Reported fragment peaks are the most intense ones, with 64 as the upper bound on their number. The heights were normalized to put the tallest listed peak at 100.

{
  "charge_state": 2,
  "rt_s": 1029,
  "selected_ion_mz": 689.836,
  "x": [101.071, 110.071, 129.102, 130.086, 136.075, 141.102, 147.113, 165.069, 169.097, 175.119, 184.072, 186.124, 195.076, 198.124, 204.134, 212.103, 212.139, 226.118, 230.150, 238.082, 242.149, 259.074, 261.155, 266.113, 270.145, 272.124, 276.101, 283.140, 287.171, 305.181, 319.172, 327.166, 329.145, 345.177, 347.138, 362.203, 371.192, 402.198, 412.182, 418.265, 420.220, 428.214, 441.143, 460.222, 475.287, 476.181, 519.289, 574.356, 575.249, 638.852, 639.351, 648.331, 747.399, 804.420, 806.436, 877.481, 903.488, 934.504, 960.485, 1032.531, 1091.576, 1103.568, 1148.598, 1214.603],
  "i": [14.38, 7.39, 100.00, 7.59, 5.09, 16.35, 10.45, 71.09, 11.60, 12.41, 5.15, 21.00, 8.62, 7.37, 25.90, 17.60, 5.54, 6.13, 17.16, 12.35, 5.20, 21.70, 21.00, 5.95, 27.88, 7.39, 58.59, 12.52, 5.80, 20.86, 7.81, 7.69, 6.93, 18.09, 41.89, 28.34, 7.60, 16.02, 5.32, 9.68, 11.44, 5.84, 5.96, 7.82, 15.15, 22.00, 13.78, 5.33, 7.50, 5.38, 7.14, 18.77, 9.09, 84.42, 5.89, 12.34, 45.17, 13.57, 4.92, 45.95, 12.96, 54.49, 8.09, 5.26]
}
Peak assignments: 175.119 -> y1 +R | 319.172 -> y3 +GS | 420.220 -> y4 +T | 519.289 -> y5 +V | 648.331 -> y6 +E | 747.399 -> y7 +V | 804.420 -> y8 +G | 903.488 -> y9 +V | 1032.531 -> y10 +E | 1103.568 -> y11 +A | 276.101 -> b2 +M(ox)Q | 347.138 -> b3 +A | 476.181 -> b4 +E | 575.249 -> b5 +V | 1214.603 -> y12-NH3 | 212.103 -> b2-CH4SO | 259.074 -> b2-NH3 | 283.140 -> b3-CH4SO | 412.182 -> b4-CH4SO | 329.145 -> QAE internal | 345.177 -> VTGS internal | 428.214 -> QAEV internal | 101.071 -> imm(Q)
Leading candidate: M(ox)QAEVGVEVTGSR
Confidence in the match: 99%
Other possibilities: none
Bonds covered: 10 of 12 | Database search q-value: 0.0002 | Source protein: Uncharacterized protein (RIL182_01314, C7GCS0) | Residues: 107-119 | Protein's organism: Roseburia intestinalis | Measured neutral mass: 1377.657 Da

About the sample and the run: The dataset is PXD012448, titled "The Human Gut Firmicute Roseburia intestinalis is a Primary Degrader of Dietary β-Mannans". Sample: Roseburia intestinalis L1-82. Mid-exponential cultures; bead-beating lysis, TCA precipitation, SDS-PAGE cut into five slices, in-gel tryptic digestion, C18 ZipTip desalting; nanoLC-MS/MS on Q Exactive; MaxQuant label-free quantification. Recorded for this sample: strain: L1-82; genome: PRJNA30005; medium: YCFA with 0.5% acetylated galactoglucomannan; time: mid-exponential phase. Digestion protease: trypsin. Fragmentation by HCD; spectra measured on Q Exactive.